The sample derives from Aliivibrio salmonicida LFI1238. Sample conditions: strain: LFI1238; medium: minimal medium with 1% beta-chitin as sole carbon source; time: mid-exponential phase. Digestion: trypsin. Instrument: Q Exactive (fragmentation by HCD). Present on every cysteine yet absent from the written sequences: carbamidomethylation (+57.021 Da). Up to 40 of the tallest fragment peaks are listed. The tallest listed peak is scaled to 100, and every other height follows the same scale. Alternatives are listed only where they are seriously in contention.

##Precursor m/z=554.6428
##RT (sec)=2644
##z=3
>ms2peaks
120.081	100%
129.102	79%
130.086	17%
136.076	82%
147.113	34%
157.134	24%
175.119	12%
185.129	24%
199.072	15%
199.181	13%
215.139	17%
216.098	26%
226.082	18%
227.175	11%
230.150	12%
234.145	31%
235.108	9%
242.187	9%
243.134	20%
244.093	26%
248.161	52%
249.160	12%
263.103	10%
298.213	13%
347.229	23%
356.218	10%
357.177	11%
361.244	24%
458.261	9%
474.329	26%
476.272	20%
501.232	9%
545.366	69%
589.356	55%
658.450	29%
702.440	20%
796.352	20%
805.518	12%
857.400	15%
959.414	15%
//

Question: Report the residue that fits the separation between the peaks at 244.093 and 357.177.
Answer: The residue matching the gap of 113.084 is leucine or isoleucine (L/I), residue mass 113.084.

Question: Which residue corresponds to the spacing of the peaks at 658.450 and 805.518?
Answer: The interval measures 147.068 and matches phenylalanine (F), residue mass 147.068.

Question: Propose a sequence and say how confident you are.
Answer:
* NELKQEDFLALLTK (confidence 0.99)

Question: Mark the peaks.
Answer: imm(F) 120.081 | y1-H2O 129.102 | y1-NH3 130.086 | y1 147.113 | int. LA-CO 157.134 | int. LA 185.129 | int. LL-CO 199.181 | int. LT 215.139 | a2 216.098 | b2-H2O 226.082 | int. LL 227.175 | y2-H2O 230.150 | int. DF-CO 235.108 | int. LK 242.187 | int. EL 243.134 | b2 244.093 | y2 248.161 | int. DF 263.103 | int. LAL 298.213 | b3 357.177 | y3 361.244 | y4 474.329 | int. KQED 501.232 | y5 545.366 | y6 658.450 | y7 805.518 | b7 857.400
Likely interfering peptide: KFFDEEYILELSK (3+), giving y2 234.145 | y3 347.229 | y4 476.272 | y5 589.356 | y6 702.440 | b6 796.352 | b7 959.414